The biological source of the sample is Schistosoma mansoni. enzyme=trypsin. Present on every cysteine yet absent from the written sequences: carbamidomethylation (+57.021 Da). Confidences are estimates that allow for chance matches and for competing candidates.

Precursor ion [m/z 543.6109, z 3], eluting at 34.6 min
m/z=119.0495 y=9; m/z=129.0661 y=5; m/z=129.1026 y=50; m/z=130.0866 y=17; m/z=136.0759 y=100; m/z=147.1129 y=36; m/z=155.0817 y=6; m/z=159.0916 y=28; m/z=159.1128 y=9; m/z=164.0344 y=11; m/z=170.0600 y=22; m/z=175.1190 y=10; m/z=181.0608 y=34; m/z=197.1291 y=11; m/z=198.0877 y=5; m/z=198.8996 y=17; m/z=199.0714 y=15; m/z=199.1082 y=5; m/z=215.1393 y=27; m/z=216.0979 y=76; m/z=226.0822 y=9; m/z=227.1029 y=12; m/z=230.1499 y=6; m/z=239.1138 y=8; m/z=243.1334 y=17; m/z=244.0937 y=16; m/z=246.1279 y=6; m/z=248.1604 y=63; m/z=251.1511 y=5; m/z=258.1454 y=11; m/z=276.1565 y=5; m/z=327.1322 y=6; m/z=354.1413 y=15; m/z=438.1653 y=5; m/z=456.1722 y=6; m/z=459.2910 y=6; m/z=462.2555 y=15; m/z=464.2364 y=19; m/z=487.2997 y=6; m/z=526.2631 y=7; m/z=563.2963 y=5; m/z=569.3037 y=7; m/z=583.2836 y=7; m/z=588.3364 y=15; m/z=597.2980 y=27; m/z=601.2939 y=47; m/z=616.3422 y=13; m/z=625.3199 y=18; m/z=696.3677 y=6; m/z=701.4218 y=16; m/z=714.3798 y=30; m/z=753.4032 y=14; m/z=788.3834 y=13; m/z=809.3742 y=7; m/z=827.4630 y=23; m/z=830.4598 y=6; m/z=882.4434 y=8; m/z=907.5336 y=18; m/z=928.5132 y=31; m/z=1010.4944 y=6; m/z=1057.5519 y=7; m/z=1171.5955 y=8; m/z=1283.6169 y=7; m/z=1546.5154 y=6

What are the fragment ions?
216.0979 -> b2; 248.1604 -> y2; 129.1026 -> y1-H2O; 601.2939 -> y5; 147.1129 -> y1; 928.5132 -> y8; 714.3798 -> y6; 827.4630 -> y7; 464.2364 -> y4; 130.0866 -> y1-NH3; 199.0714 -> b2-NH3; 354.1413 -> internal HTD; 1171.5955 -> y10; 583.2836 -> y5-H2O; 1057.5519 -> y9; 1283.6169 -> y11-NH3; 696.3677 -> y6-H2O; 230.1499 -> y2-H2O; 198.0877 -> b2-H2O

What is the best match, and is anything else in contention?
SQLENETLLHTDTK [99%]
Probable co-eluting peptide: WCCLQEHEQLAR (3+, m/z 543.91): 175.1190 -> y1; 487.2997 -> y4; 616.3422 -> y5; 753.4032 -> y6; 882.4434 -> y7